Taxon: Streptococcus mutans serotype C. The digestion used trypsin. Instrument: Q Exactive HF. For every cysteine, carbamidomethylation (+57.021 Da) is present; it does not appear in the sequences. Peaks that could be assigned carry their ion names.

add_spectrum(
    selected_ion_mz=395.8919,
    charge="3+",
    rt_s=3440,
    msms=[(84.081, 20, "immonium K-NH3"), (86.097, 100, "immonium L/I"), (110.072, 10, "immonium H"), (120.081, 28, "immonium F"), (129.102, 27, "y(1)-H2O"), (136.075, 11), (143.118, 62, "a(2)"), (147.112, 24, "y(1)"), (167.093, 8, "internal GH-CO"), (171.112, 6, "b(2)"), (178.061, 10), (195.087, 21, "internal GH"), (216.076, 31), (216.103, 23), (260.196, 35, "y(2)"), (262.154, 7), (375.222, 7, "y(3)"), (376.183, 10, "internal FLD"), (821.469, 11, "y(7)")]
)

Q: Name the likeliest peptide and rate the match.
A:
* GLGHSVFLDLK (0.99)

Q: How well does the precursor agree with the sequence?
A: The mass error is -1.3 ppm, as the calculated m/z is 395.8924.

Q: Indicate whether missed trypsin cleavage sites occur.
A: No missed sites.